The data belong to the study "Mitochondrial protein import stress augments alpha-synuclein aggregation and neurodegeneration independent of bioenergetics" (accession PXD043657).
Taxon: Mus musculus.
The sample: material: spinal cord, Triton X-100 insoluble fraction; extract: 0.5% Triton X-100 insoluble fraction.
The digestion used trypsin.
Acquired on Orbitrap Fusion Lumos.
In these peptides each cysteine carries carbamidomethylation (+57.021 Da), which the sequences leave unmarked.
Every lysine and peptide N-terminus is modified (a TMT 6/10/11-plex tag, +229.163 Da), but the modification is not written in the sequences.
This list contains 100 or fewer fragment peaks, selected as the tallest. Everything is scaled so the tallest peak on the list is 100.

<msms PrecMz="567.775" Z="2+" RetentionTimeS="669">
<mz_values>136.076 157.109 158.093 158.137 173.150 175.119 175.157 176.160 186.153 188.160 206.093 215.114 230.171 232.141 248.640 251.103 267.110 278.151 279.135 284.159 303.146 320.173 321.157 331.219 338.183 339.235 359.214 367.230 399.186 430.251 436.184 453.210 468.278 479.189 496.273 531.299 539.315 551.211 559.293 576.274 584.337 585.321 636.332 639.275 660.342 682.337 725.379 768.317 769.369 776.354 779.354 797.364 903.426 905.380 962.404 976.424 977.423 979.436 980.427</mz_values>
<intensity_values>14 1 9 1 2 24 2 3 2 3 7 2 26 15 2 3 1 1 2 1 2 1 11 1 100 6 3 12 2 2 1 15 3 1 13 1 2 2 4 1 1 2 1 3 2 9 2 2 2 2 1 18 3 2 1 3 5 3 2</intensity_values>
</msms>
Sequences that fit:
- HEAN(+0.98)DYR (98%)
Modifications: deamidation on N4
Calculated monoisotopic mass: 1133.5304 Da
Cleavages seen: 5 of 6
From protein: Glial fibrillary acidic protein (Gfap, P03995)
Location: 277-283
Organism: Mus musculus
Order taken from the database: A3-N4
Assignments:
mz,ion
136.08,imm. Y
157.11,y1-18
158.09,y1-17
175.12,y1
230.17,whole tag
320.17,y2-18
321.16,y2-17
338.18,y2
339.24,a1
367.23,b1
399.19,b5^2
436.18,y3-17
453.21,y3
468.28,a2
496.27,b2
539.32,a3
551.21,y4-17
639.28,y5
682.34,b4
768.32,y6
769.37,a5
779.35,b5-18
797.36,b5